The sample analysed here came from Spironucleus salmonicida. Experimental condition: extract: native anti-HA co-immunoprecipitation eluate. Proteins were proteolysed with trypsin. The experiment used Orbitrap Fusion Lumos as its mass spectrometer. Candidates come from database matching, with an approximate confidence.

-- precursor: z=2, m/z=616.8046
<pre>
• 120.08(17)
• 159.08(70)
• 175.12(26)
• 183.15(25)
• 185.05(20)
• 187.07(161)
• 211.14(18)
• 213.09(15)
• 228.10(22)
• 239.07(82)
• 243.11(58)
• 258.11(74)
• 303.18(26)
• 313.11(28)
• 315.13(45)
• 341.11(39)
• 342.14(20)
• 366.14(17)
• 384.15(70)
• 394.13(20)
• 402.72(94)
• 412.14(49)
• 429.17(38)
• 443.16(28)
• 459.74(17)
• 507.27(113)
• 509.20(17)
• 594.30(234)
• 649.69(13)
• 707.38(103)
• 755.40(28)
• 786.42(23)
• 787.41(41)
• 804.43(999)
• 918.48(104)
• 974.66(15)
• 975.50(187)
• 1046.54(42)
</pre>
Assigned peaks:
* 120.08 = imm F
* 159.08 = a2
* 175.12 = y1
* 183.15 = int PL-28
* 187.07 = b2
* 211.14 = int PL
* 243.11 = int AGN
* 258.11 = b3
* 303.18 = y2
* 315.13 = b4
* 402.72 = y7(2+)
* 412.14 = b5-17
* 429.17 = b5
* 459.74 = y8(2+)
* 507.27 = y4
* 509.20 = b6-17
* 594.30 = y5
* 707.38 = y6
* 786.42 = y7-18
* 787.41 = y7-17
* 804.43 = y7
* 918.48 = y8
* 975.50 = y9
* 1046.54 = y10
Best candidate: DAAGNPLSGFQR
Assignment confidence: 99%
PTMs: none
Precursor mass error: +0.1 ppm
Share of listed intensity explained: 86%
Protein match: Clathrin heavy chain (SS50377_14164, V6LQ88)